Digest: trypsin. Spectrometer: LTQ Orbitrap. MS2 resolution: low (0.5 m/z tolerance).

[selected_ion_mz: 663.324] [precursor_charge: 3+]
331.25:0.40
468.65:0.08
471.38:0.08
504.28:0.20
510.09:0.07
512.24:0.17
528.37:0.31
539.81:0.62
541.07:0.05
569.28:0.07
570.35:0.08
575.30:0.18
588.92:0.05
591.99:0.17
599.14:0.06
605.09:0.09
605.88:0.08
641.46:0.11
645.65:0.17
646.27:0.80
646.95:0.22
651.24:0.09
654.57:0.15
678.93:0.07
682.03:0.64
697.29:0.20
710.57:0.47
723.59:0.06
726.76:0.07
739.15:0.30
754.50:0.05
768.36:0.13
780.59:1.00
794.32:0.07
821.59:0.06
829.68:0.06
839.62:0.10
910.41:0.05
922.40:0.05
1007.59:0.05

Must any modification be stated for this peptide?
Yes. Mods: phosphorylation on T22.

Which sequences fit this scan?
GPAGGVAAAAAAAAAAAAAGGT(+79.97)PSK
Posterior probability: 0.95

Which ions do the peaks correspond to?
y3 = 331.25; b13^2 = 468.65; y5-98 = 471.38; b14^2 = 504.28; y4 = 512.24; y6-98 = 528.37; b15^2 = 539.81; y5 = 569.28; b16^2 = 575.30; y14-18^2 = 588.92; b18^2 = 646.27; b19^2 = 682.03; y7 = 697.29; b20^2 = 710.57; b21^2 = 739.15; y8 = 768.36; b22-98^2 = 780.59; b11 = 794.32; y10 = 910.41; b14 = 1007.59